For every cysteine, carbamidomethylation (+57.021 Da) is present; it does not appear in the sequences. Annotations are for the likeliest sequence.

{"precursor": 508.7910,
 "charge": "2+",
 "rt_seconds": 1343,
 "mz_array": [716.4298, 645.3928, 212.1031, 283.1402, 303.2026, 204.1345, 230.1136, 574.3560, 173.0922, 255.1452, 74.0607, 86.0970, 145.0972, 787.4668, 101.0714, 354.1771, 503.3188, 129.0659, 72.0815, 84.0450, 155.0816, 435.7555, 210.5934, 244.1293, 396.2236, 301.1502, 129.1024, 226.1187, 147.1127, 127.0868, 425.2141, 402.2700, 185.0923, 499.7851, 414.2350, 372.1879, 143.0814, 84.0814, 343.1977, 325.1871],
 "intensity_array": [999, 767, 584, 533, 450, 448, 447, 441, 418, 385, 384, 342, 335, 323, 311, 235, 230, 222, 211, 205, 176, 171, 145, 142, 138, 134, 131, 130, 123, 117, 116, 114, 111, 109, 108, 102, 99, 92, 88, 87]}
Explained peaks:
72.0815	V immonium
74.0607	T immonium
84.0814	K-NH3 immonium
101.0714	a2
129.0659	b2
129.1024	y1-H2O
143.0814	internal AA
145.0972	internal AT-CO
147.1127	y1
155.0816	internal AT-H2O
173.0922	internal AT
204.1345	y2
212.1031	b3-H2O
226.1187	internal ATA-H2O
230.1136	b3
244.1293	internal ATA
283.1402	b4-H2O
301.1502	b4
303.2026	y3
343.1977	internal AATV
354.1771	b5-H2O
372.1879	b5
402.2700	y4
425.2141	b6-H2O
435.7555	y10-H2O++
499.7851	p-H2O++
503.3188	y5
574.3560	y6
645.3928	y7
716.4298	y8
787.4668	y9
Call: GATAAAATVVGK
ID confidence: 0.99
Modified residues: none | Chemical formula: C43H77N13O15 | Error: +1.2 ppm | Intensity explained: 85% | Bonds covered: 10 of 11 | Precursor neutral mass: 1015.567 Da

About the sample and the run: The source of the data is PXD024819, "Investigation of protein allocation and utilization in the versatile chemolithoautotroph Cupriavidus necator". The sample comes from Cupriavidus necator H16. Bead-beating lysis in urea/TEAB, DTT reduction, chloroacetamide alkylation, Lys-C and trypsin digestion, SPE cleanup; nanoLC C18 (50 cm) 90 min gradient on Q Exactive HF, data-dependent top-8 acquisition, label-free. Experimental condition: strain: H16 (DSM 428); genome: GCA_000009285.2; material: whole cells; setting: chemostat steady state; medium: minimal medium, ammonium limitation (fructose carbon source); dilution rate: 0.20 per hour. The protease used was trypsin. Fragmentation was carried out by HCD, with Q Exactive HF as the instrument.